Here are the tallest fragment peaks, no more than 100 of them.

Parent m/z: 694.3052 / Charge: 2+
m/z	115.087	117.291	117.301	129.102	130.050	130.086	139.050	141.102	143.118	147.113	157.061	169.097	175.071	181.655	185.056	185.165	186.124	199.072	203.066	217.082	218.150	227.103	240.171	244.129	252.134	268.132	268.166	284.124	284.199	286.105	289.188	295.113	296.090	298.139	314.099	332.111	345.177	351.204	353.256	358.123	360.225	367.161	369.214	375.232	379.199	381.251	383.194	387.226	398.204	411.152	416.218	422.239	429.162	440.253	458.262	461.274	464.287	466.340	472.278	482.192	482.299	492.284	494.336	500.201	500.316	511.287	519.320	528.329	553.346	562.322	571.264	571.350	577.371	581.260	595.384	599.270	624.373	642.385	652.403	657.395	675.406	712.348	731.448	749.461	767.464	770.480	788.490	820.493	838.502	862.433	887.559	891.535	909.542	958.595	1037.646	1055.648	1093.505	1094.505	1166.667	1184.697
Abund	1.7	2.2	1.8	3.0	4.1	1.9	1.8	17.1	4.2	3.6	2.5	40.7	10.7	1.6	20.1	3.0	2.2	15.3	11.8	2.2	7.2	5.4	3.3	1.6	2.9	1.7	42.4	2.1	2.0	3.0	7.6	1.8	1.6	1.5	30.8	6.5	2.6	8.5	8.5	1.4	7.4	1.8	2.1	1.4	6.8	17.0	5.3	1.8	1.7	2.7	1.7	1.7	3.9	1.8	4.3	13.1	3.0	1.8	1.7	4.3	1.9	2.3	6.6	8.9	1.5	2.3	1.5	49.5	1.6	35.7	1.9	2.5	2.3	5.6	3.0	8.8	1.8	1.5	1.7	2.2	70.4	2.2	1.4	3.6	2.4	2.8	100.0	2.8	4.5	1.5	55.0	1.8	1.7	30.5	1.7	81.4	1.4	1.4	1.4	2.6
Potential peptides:
1. M[+15.9949]FAC[+57.0215]FDQPDLK (0.90)
Modifications: oxidation on M1 and carbamidomethylation on C4 | Chemical formula: C61H90N14O19S2 | Matched intensity: 2% | Bond coverage: 4 of 10 | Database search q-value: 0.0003
Matched peaks:
y1-H2O 129.10
y1-NH3 130.09
y1 147.11
b2 295.11
y4 472.28
y7 862.43
y9 1093.51
y9 isotope 1094.51
Apparently also in the isolation window: DSEPAVILTTAAAK, 2+, precursor 693.87. Ions: b2 203.07, y2 218.15, y3 289.19, b3 332.11, y4 360.23, b4 429.16, y5 461.27, b5 500.20, y6 562.32, b6 599.27, y7 675.41, y8 788.49, y9 887.56, y10 958.60, y11 1055.65, y12 1184.70

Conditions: The sample comes from Mycobacterium tuberculosis H37Rv. Peptides were generated by digestion with trypsin. Instrument: Orbitrap Eclipse.